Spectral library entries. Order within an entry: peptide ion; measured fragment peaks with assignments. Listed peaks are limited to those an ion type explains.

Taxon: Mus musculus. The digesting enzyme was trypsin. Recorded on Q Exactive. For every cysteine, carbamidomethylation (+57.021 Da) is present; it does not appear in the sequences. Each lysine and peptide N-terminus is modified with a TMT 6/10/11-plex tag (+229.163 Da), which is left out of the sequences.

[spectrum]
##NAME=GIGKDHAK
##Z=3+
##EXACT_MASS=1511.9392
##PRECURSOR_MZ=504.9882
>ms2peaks
x=929.583 rel=7 annotation=b5
x=584.372 rel=57 annotation=y3
x=569.344 rel=8 annotation=b7(2+)
x=557.344 rel=11 annotation=y6(2+)
x=533.825 rel=10 annotation=b6(2+)
x=499.311 rel=7 annotation=precursor-NH3(3+)
x=498.985 rel=11 annotation=precursor-H2O(3+)
x=465.295 rel=86 annotation=b5(2+)
x=447.316 rel=19 annotation=y2
x=400.275 rel=8 annotation=b2
x=376.276 rel=33 annotation=y1
x=287.192 rel=7 annotation=b1
x=230.170 rel=100 annotation=whole tag
x=110.072 rel=17 annotation=immonium H
Confidence: almost certain

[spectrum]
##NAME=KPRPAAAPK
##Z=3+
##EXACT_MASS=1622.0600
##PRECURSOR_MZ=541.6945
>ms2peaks
x=1150.734 rel=3 annotation=b7
x=1133.712 rel=2 annotation=b7-NH3
x=1122.746 rel=3 annotation=a7
x=1019.617 rel=7 annotation=y8-NH3
x=783.491 rel=23 annotation=y6
x=615.400 rel=7 annotation=y4
x=587.425 rel=16 annotation=b1
x=575.874 rel=6 annotation=b7(2+)
x=567.363 rel=3 annotation=b7-NH3(2+)
x=559.435 rel=2 annotation=a1
x=544.365 rel=7 annotation=y3
x=536.019 rel=100 annotation=precursor-NH3(3+)
x=535.683 rel=9 annotation=precursor-H2O(3+)
x=531.845 rel=6 annotation=b6-NH3(2+)
x=518.826 rel=17 annotation=y8(2+)
x=510.315 rel=3 annotation=y8-NH3(2+)
x=496.328 rel=6 annotation=b5-NH3(2+)
x=473.328 rel=34 annotation=y2
x=420.795 rel=23 annotation=b3(2+)
x=412.281 rel=9 annotation=b3-NH3(2+)
x=376.276 rel=2 annotation=y1
x=294.216 rel=2 annotation=b1(2+)
x=230.170 rel=43 annotation=whole tag
x=112.087 rel=2 annotation=immonium R-NH3
Confidence: almost certain